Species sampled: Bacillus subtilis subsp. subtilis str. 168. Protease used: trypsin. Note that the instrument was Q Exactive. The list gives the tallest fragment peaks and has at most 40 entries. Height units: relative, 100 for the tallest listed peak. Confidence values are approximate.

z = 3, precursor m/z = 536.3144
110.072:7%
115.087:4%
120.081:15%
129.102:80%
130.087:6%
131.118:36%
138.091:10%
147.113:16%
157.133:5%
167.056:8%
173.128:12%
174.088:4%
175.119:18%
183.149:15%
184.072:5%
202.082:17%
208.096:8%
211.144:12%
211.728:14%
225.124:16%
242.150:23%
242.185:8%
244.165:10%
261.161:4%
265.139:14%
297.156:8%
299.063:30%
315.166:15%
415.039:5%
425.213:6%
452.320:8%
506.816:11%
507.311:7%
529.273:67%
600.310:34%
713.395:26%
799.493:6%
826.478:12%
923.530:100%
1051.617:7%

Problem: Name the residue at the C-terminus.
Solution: That is arginine (R).

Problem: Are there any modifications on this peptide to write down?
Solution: No.

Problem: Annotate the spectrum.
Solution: y1 +R (175.119), y4 +PQE (529.273), y4 2+ (265.139), y5 +A (600.310), y6 +L (713.395), y7 +L (826.478), y8 +P (923.530), y9 +K (1051.617), b2 +IQ (242.150), b2-NH3 (225.124), b4-H2O (425.213), internal NS-CO (174.088), internal PL-CO (183.149), internal NS-H2O (184.072), internal NS (202.082), internal PL (211.144), internal IK (242.185), internal APQ (297.156), internal NSI (315.166), internal IKPL (452.320)

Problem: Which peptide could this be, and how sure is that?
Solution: IQNSIKPLLAPQER (prob. 0.99)

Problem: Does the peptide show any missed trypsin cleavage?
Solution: Count: 0.